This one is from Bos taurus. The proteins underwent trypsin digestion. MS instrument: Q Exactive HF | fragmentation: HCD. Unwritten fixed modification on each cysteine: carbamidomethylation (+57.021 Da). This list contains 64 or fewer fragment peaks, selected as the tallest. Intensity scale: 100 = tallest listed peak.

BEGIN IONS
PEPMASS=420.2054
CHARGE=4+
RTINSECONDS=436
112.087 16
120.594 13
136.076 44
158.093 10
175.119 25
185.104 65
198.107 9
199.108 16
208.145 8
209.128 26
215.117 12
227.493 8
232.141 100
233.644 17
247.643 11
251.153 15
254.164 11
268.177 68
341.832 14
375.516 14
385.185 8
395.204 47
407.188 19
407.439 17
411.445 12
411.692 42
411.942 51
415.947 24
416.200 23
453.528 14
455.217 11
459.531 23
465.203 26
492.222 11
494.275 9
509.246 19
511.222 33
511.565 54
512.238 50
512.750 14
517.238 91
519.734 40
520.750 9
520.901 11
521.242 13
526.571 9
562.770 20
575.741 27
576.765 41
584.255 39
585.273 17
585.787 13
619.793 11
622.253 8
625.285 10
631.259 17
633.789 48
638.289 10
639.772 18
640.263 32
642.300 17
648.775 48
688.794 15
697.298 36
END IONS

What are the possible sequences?
KRPEEERDENYGR (99%)

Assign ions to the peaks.
112.09 imm. R-NH3, 136.08 imm. Y, 158.09 y1-NH3, 175.12 y1, 198.11 y3²⁺, 215.12 y2-NH3, 232.14 y2, 247.64 b4-NH3²⁺, 268.18 b2-NH3, 395.20 y3, 415.95 parent-NH3⁴⁺, 416.20 parent-NH3⁴⁺ isotope, 455.22 y7²⁺, 465.20 y11³⁺, 492.22 y4-NH3, 494.28 b4-NH3, 509.25 y4, 511.22 y8-NH3²⁺, 517.24 y12³⁺, 519.73 y8²⁺, 575.74 y9-NH3²⁺, 576.77 b9-NH3²⁺, 584.26 y9²⁺, 585.27 b9²⁺, 633.79 b10-NH3²⁺, 638.29 y5, 639.77 y10-H2O²⁺, 640.26 y10-NH3²⁺, 642.30 b10²⁺, 648.78 y10²⁺, 688.79 y11-NH3²⁺, 697.30 y11²⁺

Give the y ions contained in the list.
y1, y2, y3, y4, y5, y7, y8, y9, y10, y11 and y12.

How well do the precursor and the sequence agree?
The deviation from the calculated m/z of 420.2039 is +3.5 ppm.

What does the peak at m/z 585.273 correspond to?
m/z 585.273 is assigned as b9²⁺, that is, the first 9 residues (KRPEEERDE), charge 2+.